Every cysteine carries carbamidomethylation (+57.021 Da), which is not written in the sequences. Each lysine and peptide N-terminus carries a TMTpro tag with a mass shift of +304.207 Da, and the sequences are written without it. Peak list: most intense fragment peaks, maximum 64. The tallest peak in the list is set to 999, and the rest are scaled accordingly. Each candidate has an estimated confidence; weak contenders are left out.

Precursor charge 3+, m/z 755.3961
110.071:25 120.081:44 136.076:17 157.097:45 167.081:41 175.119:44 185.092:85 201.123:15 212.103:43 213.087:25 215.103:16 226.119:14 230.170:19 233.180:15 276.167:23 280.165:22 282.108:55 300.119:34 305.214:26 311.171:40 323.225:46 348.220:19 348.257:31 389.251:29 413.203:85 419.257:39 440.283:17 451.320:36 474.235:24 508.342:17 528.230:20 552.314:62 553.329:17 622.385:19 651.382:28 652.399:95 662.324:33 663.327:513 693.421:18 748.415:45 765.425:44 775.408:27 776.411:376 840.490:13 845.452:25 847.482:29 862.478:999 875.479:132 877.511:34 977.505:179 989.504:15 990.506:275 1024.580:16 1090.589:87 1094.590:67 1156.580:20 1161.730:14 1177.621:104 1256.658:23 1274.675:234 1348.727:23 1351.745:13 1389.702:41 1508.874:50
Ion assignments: 175.119 -> y1 +R | 276.167 -> y2 +T | 389.251 -> y3 +I | 552.314 -> y4 +Y | 651.382 -> y5 +V | 765.425 -> y6 +N | 862.478 -> y7 +P | 977.505 -> y8 +D | 1090.589 -> y9 +L | 1177.621 -> y10 +S | 1274.675 -> y11 +P | 1389.702 -> y12 +D | 419.257 -> b1 +N | 663.327 -> b3 +ED | 776.411 -> b4 +L | 875.479 -> b5 +V | 990.506 -> b6 +D | 845.452 -> y7-NH3 | 1256.658 -> y11-H2O | 1156.580 -> b8-H2O | 748.415 -> a4 | 847.482 -> a5 | 157.097 -> internal-PS-CO | 167.081 -> internal-PS-H2O | 185.092 -> internal-PS | 201.123 -> internal-SL | 212.103 -> internal-PN | 213.087 -> internal-DP | 215.103 -> internal-VD | 282.108 -> internal-DPS-H2O | 300.119 -> internal-DPS | 311.171 -> internal-PNV | 413.203 -> internal-DPSL | 474.235 -> internal-PNVY | 136.076 -> Imm-Y | 305.214 -> tag ion
First choice: NEDLVDPSLDPNVYITR
How sure: 99%
PTMs: only the fixed ones
Elemental formula: C93[13C]7H159N23[15N]2O34
Calculated mass: 2263.1657 Da
Explained intensity: 83%
Backbone bonds with an ion: 15 of 16
Protein: Netrin receptor UNC5A (Unc5a, O08721)
Location: 186-202
Taxon: Rattus norvegicus
Residues the ladder does not order: E2-D3

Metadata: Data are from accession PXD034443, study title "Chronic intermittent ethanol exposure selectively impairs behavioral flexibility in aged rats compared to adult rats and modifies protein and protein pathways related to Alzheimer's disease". The sample was taken from Rattus norvegicus. Sample details: material: hippocampus; time: aged (70 weeks old at start); tmt mix: ethanol gavage and water gavage rats; fraction: 13. Proteolytic enzyme: trypsin. MS instrument: Q Exactive HF.